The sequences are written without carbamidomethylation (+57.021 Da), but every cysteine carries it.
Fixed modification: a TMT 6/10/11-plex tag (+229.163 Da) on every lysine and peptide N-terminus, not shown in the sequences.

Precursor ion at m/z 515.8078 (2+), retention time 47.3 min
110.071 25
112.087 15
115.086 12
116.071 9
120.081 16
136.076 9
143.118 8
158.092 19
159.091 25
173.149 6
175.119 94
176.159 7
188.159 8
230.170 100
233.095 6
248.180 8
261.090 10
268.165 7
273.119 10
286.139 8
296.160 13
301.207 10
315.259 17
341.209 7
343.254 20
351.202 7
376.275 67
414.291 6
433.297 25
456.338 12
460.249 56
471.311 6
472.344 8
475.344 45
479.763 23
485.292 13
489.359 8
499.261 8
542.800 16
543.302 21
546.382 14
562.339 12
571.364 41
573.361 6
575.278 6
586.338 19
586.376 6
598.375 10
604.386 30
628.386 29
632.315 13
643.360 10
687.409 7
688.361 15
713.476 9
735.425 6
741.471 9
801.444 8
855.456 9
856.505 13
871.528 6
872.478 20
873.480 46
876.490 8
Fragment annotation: 175.119 is y1 +R, 460.249 is y4 +GLD, 575.278 is y5 +D, 688.361 is y6 +L, 343.254 is b1 +I, 456.338 is b2 +L, 571.364 is b3 +D, 628.386 is b4 +G, 741.471 is b5 +L, 158.092 is y1-NH3, 273.119 is y2-NH3, 315.259 is a1, 713.476 is a5, 286.139 is internal-LDG, 112.087 is Imm-R-NH3, 230.170 is tag ion
Candidates:
#1 ILDGLDR (0.98)
Elemental formula: C42[13C]4H80N11[15N]O14
Calculated mass: 1029.6021 Da
Precursor mass error: -1.1 ppm
Cleavages seen: 6 of 6
From protein: Aldo-keto reductase family 1 member C18 (Akr1c18, Q8K023)
Residues: 295-301
Observed mass: 1029.601 Da

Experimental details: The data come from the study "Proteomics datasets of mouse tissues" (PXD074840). Source organism: Mus musculus. Sample conditions: strain: C57BL/6N; sex: male and female mixed in TMT set. The proteins had been digested by trypsin. Data were collected with HCD fragmentation on Orbitrap Exploris 240.